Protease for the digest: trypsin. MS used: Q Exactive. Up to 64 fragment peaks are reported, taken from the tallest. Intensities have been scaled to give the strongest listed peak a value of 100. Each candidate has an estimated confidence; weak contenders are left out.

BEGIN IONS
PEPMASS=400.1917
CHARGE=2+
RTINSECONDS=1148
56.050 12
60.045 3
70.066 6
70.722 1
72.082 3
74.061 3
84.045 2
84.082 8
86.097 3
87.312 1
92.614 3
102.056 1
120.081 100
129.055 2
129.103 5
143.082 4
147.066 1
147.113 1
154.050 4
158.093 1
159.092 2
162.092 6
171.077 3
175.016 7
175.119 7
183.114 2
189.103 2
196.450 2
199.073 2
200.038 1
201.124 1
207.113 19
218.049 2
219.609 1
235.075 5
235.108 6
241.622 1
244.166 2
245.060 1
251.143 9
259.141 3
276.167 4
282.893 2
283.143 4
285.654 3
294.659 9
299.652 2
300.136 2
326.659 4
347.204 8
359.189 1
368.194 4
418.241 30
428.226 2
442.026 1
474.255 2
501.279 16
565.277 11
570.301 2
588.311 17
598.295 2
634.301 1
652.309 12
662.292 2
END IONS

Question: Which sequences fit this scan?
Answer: {"FSM[Oxidation]AATR": 0.99}

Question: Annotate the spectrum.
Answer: 120.081 imm. F | 418.241 y4 | 207.113 a2 | 588.311 y6-CH4SO | 501.279 y5-CH4SO | 652.309 y6 | 565.277 y5 | 294.659 y6-CH4SO++ | 251.143 y5-CH4SO++ | 347.204 y3 | 175.119 y1 | 235.108 b2 | 235.075 internal SM[Oxidation] | 283.143 y5++ | 326.659 y6++ | 143.082 internal AA | 368.194 p-CH4SO++ | 276.167 y2 | 259.141 y2-NH3 | 74.061 imm. T | 60.045 imm. S | 158.093 y1-NH3 | 634.301 y6-H2O

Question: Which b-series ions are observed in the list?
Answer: b2.

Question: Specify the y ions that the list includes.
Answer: y1, y2, y3, y4, y5 and y6.

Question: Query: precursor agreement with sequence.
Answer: Calculation gives m/z 400.1920, hence an error of -0.7 ppm.

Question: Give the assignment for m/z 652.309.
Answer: You are looking at y6 at m/z 652.309, which corresponds to the last 6 residues (SMAATR), charge 1+.